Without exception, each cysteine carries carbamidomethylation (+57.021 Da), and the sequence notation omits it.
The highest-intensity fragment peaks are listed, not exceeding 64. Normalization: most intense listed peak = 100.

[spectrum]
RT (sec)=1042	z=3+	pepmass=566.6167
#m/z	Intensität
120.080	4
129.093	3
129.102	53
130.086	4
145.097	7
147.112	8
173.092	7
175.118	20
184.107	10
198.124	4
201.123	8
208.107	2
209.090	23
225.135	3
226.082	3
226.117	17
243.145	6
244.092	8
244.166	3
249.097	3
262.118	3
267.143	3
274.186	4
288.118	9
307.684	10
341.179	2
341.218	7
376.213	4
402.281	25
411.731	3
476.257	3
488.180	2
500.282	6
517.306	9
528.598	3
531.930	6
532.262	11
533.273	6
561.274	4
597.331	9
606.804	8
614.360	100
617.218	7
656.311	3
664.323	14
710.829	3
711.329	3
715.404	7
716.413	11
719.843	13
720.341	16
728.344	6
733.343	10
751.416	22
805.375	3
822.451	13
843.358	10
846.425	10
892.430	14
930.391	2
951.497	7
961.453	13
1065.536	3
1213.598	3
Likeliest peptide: NKQDFNEAHPDKVR
Probability correct: 99%
Modifications: none | Formula: C72H112N24O24 | Calculated mass: 1696.8281 Da | Error: +0.1 ppm | Matched intensity: 56% | Organism: Mytilus edulis
Annotated peaks:
120.080: Imm-F
175.118: y1
225.135: b2-18
226.117: b2-17
243.145: b2
244.092: internal QD
262.118: internal FN
274.186: y2
307.684: y5(2+)
341.179: internal PDK
376.213: y6(2+)
402.281: y3
411.731: y7(2+)
476.257: y8(2+)
500.282: y4-17
517.306: y4
528.598: y13(3+)
533.273: y9(2+)
597.331: y5-17
606.804: y10(2+)
614.360: y5
664.323: y11(2+)
719.843: y12-17(2+)
720.341: y12-17(2+)+i
728.344: y12(2+)
751.416: y6
822.451: y7
930.391: b8-17
951.497: y8
1065.536: y9

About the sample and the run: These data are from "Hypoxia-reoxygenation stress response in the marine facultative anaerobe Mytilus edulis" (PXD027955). The biological material was derived from Mytilus edulis. Sample details: material: digestive gland mitochondria; extract: phosphoprotein enrichment; treatment: hypoxia-reoxygenation (10 min anoxia, 15 min reoxygenation). The protease used was trypsin. Analysis was carried out on Q Exactive.